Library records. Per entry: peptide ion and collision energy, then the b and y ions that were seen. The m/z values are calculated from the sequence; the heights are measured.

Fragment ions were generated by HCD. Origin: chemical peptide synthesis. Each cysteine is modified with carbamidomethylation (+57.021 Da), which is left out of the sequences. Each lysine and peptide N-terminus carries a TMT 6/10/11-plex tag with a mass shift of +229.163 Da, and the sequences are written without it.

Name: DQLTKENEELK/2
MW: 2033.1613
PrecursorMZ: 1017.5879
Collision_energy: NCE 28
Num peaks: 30
345.197 36 b(1)
376.276 56 y(1)
473.256 21 b(2)
489.360 36 y(2)
522.826 3 b(5)(2+)
586.340 19 b(3)
587.348 6 b(6)(2+)
618.402 26 y(3)
644.369 3 b(7)(2+)
674.398 10 y(7)(2+)
687.387 12 b(4)
708.890 9 b(8)(2+)
724.922 14 y(8)(2+)
747.445 11 y(4)
773.412 29 b(9)(2+)
781.464 8 y(9)(2+)
829.954 18 b(10)(2+)
845.493 100 y(10)(2+)
861.488 30 y(5)
990.531 26 y(6)
1044.645 18 b(5)
1173.688 27 b(6)
1287.731 11 b(7)
1347.788 15 y(7)
1416.773 20 b(8)
1448.836 19 y(8)
1545.816 34 b(9)
1561.920 9 y(9)
1658.900 18 b(10)
1689.979 13 y(10)

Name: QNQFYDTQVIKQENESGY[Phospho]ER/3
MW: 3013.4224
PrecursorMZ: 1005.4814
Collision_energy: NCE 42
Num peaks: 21
120.081 26 immonium F
175.119 83 y(1)
304.162 9 y(2)
358.229 87 b(1)
472.272 61 b(2)
600.330 100 b(3)
604.213 16 y(4)
691.245 41 y(5)
747.399 70 b(4)
820.287 9 y(6)
910.462 26 b(5)
912.506 7 b(11)(2+)
934.330 26 y(7)
976.536 6 b(12)(2+)
995.478 7 y(14)(2+)
1025.489 73 b(6)
1041.057 7 b(13)(2+)
1126.537 16 b(7)
1254.595 26 b(8)
1353.664 15 b(9)
1466.748 7 b(10)

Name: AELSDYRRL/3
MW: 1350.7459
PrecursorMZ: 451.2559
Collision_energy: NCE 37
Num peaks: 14
222.656 1 y(3)(2+)
288.203 5 y(2)
301.207 14 b(1)
304.187 100 y(4)(2+)
361.701 1 y(5)(2+)
405.217 5 y(6)(2+)
430.250 39 b(2)
461.759 3 y(7)(2+)
526.280 1 y(8)(2+)
532.782 1 b(7)(2+)
543.334 9 b(3)
607.367 1 y(4)
630.366 4 b(4)
745.393 20 b(5)

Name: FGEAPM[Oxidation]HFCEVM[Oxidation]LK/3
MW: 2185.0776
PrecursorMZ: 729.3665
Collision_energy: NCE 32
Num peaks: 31
318.701 1 y(3)(2+)
368.235 1 y(4)(2+)
376.276 65 y(1)
377.239 7 b(1)
434.260 4 b(2)
489.360 56 y(2)
508.247 74 b(7)(2+)
512.772 2 y(6)(2+)
563.303 44 b(3)
581.781 37 b(8)(2+)
586.306 4 y(7)(2+)
634.340 100 b(4)
636.395 52 y(3)
654.836 25 y(8)(2+)
661.797 32 b(9)(2+)
726.318 57 b(10)(2+)
731.393 16 b(5)
735.464 33 y(4)
775.852 27 b(11)(2+)
776.880 9 y(10)(2+)
812.398 3 y(11)(2+)
849.370 10 b(12)(2+)
864.506 28 y(5)
878.428 80 b(6)
905.430 2 y(13)(2+)
905.912 4 b(13)(2+)
1015.487 21 b(7)
1024.537 61 y(6)
1162.555 4 b(8)
1171.605 29 y(7)
1308.664 4 y(8)

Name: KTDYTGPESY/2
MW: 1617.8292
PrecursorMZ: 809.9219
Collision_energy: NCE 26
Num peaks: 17
182.081 3 y(1)
269.113 4 y(2)
495.209 16 y(4)
534.310 15 b(5)(2+)
552.230 11 y(5)
562.821 17 b(6)(2+)
587.428 5 b(1)
611.348 9 b(7)(2+)
653.278 5 y(6)
675.869 100 b(8)(2+)
688.476 2 b(2)
719.385 96 b(9)(2+)
803.503 46 b(3)
966.566 13 b(4)
1067.614 20 b(5)
1124.635 21 b(6)
1350.731 4 b(8)